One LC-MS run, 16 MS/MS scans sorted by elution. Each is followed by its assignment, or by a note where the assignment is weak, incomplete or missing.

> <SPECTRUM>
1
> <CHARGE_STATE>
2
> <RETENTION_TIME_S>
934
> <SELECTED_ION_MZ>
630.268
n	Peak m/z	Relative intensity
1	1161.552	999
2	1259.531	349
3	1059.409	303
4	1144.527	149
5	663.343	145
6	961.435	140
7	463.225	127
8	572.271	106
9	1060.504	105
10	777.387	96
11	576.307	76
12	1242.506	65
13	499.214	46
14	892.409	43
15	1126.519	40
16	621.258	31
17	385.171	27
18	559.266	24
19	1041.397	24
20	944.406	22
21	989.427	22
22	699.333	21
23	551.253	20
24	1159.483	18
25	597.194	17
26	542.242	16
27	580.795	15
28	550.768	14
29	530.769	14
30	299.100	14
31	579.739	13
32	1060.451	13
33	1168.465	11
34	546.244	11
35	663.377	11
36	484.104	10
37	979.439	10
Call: TVS(ph)DNSLSNSR, firm
Explained peaks: b4-H3PO4 = 385.171 | y4 = 463.225 | S(ph)DNS internal = 484.104 | b5-H3PO4 = 499.214 | y5 = 576.307 | y10++ = 579.739 | b5 = 597.194 | precursor-H2O++ = 621.258 | y6 = 663.343 | b7-H3PO4 = 699.333 | y7 = 777.387 | y8 = 892.409 | y9-H3PO4 = 961.435 | y9-H2O = 1041.397 | y9 = 1059.409 | y10-H3PO4 = 1060.504 | precursor = 1259.531

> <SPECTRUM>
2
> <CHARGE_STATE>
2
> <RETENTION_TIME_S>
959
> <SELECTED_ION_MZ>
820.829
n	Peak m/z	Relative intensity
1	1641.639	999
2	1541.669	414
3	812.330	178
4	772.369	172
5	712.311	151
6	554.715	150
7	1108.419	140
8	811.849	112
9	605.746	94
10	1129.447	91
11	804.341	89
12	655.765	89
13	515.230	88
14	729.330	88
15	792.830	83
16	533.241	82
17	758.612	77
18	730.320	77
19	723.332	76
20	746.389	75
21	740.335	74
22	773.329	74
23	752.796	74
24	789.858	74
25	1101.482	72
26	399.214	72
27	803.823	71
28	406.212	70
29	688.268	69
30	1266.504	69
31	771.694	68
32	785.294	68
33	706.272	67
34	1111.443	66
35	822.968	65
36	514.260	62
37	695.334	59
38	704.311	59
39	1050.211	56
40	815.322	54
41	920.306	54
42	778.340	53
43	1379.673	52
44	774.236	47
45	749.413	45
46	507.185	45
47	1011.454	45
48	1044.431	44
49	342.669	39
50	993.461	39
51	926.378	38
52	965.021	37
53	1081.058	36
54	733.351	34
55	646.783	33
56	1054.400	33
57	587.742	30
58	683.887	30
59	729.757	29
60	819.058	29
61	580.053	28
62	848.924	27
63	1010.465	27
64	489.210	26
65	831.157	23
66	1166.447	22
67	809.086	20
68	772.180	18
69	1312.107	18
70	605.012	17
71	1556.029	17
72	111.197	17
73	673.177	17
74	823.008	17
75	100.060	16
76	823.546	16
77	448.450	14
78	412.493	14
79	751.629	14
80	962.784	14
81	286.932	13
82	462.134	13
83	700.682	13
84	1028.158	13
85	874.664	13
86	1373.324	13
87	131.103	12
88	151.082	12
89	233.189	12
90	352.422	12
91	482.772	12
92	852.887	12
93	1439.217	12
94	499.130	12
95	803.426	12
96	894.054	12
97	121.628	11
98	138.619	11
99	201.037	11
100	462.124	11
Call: GC(cam)LTTPNS(ph)PSM(ox)HSR, good
Explained peaks: y3 = 399.214 | b5-H2O = 515.230 | b5 = 533.241 | y9++ = 554.715 | y11++ = 655.765 | y12++ = 712.311 | y6 = 730.320 | precursor-NH3++ = 812.330 | y9-H3PO4 = 1010.465 | y9-CH4SO = 1044.431 | y9 = 1108.419

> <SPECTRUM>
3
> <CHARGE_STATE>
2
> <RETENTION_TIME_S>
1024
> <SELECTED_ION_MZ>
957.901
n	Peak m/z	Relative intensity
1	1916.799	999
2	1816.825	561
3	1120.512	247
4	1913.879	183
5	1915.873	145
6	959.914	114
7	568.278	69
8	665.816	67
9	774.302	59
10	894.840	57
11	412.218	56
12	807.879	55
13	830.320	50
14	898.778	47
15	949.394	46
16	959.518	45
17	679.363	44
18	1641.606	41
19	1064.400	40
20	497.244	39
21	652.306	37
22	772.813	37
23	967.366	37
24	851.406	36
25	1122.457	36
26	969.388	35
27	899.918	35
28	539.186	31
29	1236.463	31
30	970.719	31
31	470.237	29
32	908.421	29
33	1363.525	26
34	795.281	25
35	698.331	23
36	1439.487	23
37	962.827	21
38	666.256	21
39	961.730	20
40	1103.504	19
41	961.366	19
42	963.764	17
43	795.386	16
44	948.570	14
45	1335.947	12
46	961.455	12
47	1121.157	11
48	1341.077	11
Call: AGLES(ph)GAEPGDGDSDTTKK, good
Explained peaks: b6-H3PO4 = 497.244 | b7-H3PO4 = 568.278 | b7 = 666.256 | y6 = 679.363 | y15++ = 772.813 | b8 = 795.281 | y8 = 851.406 | precursor-NH3++ = 949.394 | b11 = 1064.400 | y11-NH3 = 1103.504 | y11 = 1120.512 | b13 = 1236.463

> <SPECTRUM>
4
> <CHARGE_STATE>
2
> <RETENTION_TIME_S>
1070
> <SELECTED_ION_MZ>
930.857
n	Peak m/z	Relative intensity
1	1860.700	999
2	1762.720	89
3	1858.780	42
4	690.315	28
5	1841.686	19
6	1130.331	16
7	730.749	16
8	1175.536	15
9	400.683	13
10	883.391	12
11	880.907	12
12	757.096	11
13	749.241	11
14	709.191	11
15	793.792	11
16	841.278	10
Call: RSDDS(ph)DEDEPC(cam)AISGK, speculative / RSDDSDEDEPC(cam)AIS(ph)GK, speculative / RS(ph)DDSDEDEPC(cam)AISGK, speculative
The doubt is over which residue is modified.
Explained peaks, assuming the first: precursor = 1860.700

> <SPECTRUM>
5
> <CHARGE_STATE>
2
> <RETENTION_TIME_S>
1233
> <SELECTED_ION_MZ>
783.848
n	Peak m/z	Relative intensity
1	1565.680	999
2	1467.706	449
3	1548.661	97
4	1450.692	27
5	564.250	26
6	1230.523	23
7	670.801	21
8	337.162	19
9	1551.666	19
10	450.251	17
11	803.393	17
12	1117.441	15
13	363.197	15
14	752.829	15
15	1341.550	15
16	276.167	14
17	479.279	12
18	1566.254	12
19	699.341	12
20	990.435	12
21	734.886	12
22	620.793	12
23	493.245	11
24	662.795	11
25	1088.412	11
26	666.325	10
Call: AHQITDES(ph)LESTR, good
Explained peaks: y2 = 276.167 | b3 = 337.162 | y3 = 363.197 | b4 = 450.251 | b6 = 666.325 | y11-H2O++ = 670.801 | y12-H3PO4++ = 699.341 | y7-H3PO4 = 803.393 | y9 = 1117.441 | y10 = 1230.523 | y11-NH3 = 1341.550

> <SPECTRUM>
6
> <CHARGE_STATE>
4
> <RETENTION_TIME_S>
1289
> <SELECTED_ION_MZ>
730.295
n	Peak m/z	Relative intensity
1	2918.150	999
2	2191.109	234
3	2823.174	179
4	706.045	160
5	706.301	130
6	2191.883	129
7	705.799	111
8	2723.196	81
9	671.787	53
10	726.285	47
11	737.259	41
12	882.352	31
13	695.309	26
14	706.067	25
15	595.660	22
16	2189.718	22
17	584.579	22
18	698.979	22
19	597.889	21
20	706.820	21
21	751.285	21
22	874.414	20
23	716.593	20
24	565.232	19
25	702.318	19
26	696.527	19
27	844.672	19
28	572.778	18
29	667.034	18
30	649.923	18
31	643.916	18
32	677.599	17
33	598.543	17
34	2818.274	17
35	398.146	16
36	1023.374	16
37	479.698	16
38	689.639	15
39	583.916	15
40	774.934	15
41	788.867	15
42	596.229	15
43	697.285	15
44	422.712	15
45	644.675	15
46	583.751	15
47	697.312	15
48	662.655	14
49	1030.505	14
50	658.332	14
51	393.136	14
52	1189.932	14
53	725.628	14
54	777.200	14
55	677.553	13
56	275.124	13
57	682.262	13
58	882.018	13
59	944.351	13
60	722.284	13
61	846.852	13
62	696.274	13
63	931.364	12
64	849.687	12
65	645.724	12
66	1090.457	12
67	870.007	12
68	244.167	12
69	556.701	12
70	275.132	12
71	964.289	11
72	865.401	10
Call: HHYDS(ph)DEKS(ph)ETRENGVTDDLDAPK, tentative / HHY(ph)DSDEKS(ph)ETRENGVTDDLDAPK, speculative
The doubt is over which residue is modified.
Explained peaks, assuming the first: y2 = 244.167 | b2 = 275.124 | y11++ = 572.778 | b10-H3PO4++ = 645.724 | y6 = 658.332 | b16+++ = 682.262 | y18+++ = 695.309 | precursor-H3PO4++++ = 705.799 | precursor-H3PO4++++ M+1 = 706.045 | precursor-H3PO4++++ M+2 = 706.301 | b6-H3PO4 = 737.259 | y8 = 874.414 | y22+++ = 882.018 | y22+++ M+1 = 882.352 | b7 = 964.289 | y10 = 1030.505 | precursor = 2918.150

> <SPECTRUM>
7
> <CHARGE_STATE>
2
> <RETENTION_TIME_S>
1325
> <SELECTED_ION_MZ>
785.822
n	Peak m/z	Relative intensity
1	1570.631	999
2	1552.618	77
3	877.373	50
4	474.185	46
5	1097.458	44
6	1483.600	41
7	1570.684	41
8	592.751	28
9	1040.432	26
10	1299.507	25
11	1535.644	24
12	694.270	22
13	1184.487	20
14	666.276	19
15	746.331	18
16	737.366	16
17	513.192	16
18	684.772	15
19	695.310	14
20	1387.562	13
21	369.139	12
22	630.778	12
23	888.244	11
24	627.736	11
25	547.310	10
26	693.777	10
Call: SPSDSGYSY(ph)ETIGK, good
Explained peaks: b4-H2O = 369.139 | b5 = 474.185 | b6-H2O = 513.192 | y5 = 547.310 | y10++ = 592.751 | a7 = 666.276 | y12-H2O++ = 684.772 | y12++ = 693.777 | b7 = 694.270 | y7 = 877.373 | y8 = 1040.432 | y9 = 1097.458 | y10 = 1184.487 | y11 = 1299.507 | y13 = 1483.600 | precursor = 1570.631

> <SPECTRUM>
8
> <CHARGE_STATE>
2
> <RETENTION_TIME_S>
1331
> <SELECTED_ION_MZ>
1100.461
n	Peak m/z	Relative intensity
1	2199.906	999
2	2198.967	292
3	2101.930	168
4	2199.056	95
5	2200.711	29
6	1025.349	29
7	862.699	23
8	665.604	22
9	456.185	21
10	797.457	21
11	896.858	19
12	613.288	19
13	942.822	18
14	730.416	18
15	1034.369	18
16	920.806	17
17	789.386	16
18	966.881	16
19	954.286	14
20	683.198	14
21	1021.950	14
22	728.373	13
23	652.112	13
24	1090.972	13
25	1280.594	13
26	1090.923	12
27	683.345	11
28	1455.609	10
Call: S(ph)SAGGGGEPGEGAYSQPGYHVR, speculative / SS(ph)AGGGGEPGEGAYSQPGYHVR, speculative / SSAGGGGEPGEGAYS(ph)QPGYHVR, speculative
The doubt is over which residue is modified.
Explained peaks, assuming the first: b7-H3PO4 = 456.185 | b8 = 683.198 | y6 = 728.373 | precursor = 2199.906

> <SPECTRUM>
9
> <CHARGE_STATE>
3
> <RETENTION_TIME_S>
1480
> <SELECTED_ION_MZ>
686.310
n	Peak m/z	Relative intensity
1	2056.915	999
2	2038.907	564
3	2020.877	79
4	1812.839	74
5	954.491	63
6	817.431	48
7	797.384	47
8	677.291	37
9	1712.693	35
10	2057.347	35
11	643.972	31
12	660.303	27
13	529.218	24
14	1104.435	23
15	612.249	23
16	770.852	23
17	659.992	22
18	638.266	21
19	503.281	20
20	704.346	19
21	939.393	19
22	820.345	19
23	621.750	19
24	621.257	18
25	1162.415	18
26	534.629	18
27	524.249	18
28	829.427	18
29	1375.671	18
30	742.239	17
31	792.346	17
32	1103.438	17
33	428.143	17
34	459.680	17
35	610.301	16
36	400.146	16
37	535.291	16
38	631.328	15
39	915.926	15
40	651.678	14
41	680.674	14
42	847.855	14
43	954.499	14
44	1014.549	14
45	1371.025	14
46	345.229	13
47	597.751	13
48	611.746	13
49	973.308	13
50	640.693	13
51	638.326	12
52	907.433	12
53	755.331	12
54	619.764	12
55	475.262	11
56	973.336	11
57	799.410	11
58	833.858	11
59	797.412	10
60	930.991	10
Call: EDGSKY(ph)ETIHLTEEPTK, good
Explained peaks: b10-H2O++ = 611.746 | b11++ = 677.291 | y6 = 704.346 | b6-H2O = 742.239 | y12++ = 770.852 | y7 = 817.431 | b14-H2O++ = 847.855 | y8 = 954.491 | b9 = 1103.438 | b9 M+1 = 1104.435 | b14 = 1712.693 | y15 = 1812.839 | precursor = 2056.915

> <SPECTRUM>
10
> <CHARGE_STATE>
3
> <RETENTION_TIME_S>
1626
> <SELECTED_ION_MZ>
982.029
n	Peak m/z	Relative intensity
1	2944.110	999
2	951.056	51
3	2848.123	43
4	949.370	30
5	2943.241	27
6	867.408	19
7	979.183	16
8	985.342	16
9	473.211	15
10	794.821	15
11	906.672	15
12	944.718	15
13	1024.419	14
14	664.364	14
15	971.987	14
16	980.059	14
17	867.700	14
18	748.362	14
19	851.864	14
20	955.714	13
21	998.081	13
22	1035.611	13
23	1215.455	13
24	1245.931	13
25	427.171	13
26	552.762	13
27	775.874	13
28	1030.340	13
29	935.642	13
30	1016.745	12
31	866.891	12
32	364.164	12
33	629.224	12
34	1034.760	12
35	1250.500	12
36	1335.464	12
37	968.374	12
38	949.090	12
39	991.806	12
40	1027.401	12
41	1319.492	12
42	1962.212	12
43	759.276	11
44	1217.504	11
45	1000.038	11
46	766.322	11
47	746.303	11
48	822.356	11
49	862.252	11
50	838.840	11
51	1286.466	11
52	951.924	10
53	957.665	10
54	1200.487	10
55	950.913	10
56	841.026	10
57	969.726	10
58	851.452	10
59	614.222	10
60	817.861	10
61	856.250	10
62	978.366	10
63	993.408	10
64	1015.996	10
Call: VEENPDADSDFDAKS(ph)SADDEIEET(ph)R, speculative / VEENPDADSDFDAKSS(ph)ADDEIEET(ph)R, speculative / VEENPDADS(ph)DFDAKSSADDEIEET(ph)R, speculative / VEENPDADSDFDAKS(ph)S(ph)ADDEIEETR, speculative
The doubt is over which residue is modified.
Explained peaks, assuming the first: y4 = 614.222 | precursor-H3PO4+++ = 949.370 | b18-H2O++ = 978.366 | y16-H2O++ = 985.342 | b23-NH3++ = 1286.466 | precursor = 2944.110

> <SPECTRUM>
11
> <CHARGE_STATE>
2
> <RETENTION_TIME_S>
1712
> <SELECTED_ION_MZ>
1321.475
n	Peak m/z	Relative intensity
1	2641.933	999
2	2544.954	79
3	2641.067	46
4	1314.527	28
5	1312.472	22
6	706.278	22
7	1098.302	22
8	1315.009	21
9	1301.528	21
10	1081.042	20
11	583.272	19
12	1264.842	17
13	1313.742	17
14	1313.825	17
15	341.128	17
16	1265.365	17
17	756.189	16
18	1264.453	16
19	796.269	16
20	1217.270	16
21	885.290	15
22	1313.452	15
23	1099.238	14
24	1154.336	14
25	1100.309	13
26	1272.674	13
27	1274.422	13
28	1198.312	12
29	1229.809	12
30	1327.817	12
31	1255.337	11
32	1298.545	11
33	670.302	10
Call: S(ph)ESDQEDNDDINDNDWSYGSEK, tentative / SES(ph)DQEDNDDINDNDWSYGSEK, speculative
The doubt is over which residue is modified.
Explained peaks, assuming the first: y5 = 583.272 | y6 = 670.302 | b9 = 1100.309 | b10-NH3 = 1198.312 | precursor-H2O++ = 1312.472 | y11 = 1314.527 | precursor = 2641.933

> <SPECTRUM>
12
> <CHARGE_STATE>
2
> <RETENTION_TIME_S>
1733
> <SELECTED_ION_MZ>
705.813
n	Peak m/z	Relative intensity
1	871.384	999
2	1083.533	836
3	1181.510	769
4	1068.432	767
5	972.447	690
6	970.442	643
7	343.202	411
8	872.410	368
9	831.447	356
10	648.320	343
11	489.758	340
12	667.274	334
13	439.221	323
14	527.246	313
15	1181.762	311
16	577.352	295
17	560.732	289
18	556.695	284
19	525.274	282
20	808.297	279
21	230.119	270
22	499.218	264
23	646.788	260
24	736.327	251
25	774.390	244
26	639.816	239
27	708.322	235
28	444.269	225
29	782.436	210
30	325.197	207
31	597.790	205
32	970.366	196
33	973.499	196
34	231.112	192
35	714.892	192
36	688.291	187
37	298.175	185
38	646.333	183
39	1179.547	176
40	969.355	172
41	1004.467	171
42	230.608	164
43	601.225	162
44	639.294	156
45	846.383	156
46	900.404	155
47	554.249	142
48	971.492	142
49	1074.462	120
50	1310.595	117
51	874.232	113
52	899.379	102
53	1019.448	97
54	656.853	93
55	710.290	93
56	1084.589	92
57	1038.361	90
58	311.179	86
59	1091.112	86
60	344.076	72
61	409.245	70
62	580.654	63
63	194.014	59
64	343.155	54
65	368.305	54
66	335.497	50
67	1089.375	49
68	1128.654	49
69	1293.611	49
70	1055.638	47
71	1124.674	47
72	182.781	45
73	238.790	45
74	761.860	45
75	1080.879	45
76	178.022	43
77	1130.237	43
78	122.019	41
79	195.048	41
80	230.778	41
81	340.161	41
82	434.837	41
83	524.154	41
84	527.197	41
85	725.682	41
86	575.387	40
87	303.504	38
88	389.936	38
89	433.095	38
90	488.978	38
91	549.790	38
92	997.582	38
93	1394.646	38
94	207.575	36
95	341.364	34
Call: TQIVYS(ph)DDVYK, firm
Explained peaks: b3 = 343.202 | y3 = 409.245 | y5 = 639.294 | y10-NH3++ = 646.788 | y6-H3PO4 = 708.322 | y7-H3PO4 = 871.384 | y7 = 969.355 | y7 M+1 = 970.366 | y8-H3PO4 = 970.442 | y8 = 1068.432 | y9-H3PO4 = 1083.533 | y9 = 1181.510

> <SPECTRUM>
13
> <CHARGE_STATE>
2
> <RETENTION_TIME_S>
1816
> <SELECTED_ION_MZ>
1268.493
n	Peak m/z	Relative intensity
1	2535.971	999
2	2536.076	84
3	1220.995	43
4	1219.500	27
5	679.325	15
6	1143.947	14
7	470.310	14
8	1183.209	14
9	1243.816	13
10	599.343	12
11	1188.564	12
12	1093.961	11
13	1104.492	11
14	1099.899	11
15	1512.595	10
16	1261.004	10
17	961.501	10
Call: KLVEEQFSSS(ph)S(ph)EEGDEDFEGK, speculative / KLVEEQFSS(ph)S(ph)SEEGDEDFEGK, speculative / KLVEEQFSS(ph)SS(ph)EEGDEDFEGK, speculative
The doubt is over which residue is modified.
Explained peaks, assuming the first: b5 = 599.343 | b8 = 961.501 | precursor-H3PO4++ = 1219.500 | precursor = 2535.971

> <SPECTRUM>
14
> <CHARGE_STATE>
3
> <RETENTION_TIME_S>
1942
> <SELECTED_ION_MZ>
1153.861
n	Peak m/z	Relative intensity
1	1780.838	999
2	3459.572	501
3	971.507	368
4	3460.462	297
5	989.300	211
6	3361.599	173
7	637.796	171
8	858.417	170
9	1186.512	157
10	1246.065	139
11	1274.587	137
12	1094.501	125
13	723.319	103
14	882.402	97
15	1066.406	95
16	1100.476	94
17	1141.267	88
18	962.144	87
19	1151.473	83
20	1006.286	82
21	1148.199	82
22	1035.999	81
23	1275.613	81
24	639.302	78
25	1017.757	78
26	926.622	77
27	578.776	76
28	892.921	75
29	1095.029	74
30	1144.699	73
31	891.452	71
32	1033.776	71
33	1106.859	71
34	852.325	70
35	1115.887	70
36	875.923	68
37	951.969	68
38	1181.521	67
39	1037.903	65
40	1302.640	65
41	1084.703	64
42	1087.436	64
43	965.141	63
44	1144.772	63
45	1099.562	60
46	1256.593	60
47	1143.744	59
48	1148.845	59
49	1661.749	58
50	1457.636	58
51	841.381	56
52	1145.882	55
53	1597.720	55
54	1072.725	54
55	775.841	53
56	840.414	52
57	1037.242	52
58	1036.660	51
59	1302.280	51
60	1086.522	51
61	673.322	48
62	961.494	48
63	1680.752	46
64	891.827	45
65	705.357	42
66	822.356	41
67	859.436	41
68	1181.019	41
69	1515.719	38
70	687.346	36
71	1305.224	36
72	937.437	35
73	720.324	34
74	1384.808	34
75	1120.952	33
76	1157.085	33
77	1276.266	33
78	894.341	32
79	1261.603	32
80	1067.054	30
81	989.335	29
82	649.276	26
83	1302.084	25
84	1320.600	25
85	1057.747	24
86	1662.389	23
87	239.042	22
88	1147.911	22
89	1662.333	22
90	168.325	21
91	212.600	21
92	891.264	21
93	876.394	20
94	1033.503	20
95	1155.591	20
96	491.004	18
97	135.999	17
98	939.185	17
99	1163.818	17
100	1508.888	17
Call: APVSSTESVIQSNT(ph)PTPPPSQPLNETAEEESR, tentative / APVSSTESVIQSNTPT(ph)PPPSQPLNETAEEESR, speculative / APVSSTESVIQS(ph)NTPTPPPSQPLNETAEEESR, speculative
The doubt is over which residue is modified.
Explained peaks, assuming the first: y11++ = 637.796 | y5 = 649.276 | y6 = 720.324 | b9-H2O = 840.414 | b9 = 858.417 | y16-NH3++ = 882.402 | b10 = 971.507 | b11 = 1099.562 | precursor-NH3+++ = 1148.199 | y21++ = 1181.019 | y21++ M+1 = 1181.521 | y11 = 1274.587 | b16-H2O = 1661.749 | y16 = 1780.838 | precursor = 3459.572

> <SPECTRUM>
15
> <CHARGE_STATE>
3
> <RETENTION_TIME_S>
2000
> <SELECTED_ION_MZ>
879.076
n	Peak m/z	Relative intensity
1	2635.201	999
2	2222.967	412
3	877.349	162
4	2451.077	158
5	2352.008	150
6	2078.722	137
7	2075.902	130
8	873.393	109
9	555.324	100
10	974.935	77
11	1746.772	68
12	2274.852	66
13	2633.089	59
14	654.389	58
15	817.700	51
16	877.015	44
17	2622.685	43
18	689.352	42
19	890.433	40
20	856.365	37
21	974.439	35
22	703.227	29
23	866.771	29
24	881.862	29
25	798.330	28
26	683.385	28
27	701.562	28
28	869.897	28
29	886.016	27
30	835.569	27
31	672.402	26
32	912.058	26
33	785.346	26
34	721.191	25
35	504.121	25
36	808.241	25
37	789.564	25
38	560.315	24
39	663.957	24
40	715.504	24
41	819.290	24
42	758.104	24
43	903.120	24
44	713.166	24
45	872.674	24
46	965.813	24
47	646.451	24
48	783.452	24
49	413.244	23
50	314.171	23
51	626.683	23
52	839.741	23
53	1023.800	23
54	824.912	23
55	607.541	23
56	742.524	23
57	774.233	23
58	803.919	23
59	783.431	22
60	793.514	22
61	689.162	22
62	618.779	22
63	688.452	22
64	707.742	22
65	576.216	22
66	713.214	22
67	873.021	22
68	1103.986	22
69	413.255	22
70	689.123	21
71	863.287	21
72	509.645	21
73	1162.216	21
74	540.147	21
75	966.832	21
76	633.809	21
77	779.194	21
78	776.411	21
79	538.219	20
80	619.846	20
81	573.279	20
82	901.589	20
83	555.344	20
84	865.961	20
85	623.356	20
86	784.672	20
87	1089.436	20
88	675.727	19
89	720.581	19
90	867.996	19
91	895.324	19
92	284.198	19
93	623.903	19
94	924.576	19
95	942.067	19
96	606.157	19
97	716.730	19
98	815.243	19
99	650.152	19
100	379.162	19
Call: ALVEFESNPEETREPGS(ph)PPSVQR, good
Explained peaks: b3 = 284.198 | b4 = 413.244 | b5 = 560.315 | y6 = 683.385 | b6 = 689.352 | y21+++ = 817.700 | y15++ = 873.393 | b8 = 890.433 | y18 = 2075.902 | y19 = 2222.967 | y20 = 2352.008 | y21 = 2451.077 | precursor = 2635.201

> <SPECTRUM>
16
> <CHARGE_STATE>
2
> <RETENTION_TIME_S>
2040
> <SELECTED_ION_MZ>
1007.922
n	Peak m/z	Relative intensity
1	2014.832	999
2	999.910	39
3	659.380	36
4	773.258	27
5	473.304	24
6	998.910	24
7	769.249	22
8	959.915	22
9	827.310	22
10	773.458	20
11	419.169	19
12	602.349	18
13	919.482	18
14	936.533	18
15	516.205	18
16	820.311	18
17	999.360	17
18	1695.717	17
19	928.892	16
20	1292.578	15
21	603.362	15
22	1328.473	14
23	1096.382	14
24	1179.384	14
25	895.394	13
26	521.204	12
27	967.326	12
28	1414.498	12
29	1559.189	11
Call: TGY(ph)ESGEYEM(ox)LGEGLGVK, tentative / TGYESGEY(ph)EM(ox)LGEGLGVK, speculative / TGYES(ph)GEYEM(ox)LGEGLGVK, speculative
The doubt is over which residue is modified.
Explained peaks, assuming the first: y5 = 473.304 | y6 = 602.349 | y7 = 659.380 | y9 = 919.482 | y16++ = 928.892 | b8 = 967.326 | precursor-H2O++ = 998.910 | b10-CH4SO = 1179.384 | precursor = 2014.832

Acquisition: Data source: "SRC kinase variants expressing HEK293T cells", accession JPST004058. The sample under study is from Homo sapiens. Recorded for this sample: strain: HEK293T; material: cell lysate; extract: TiO2 phosphopeptide enrichment. The protease used was trypsin.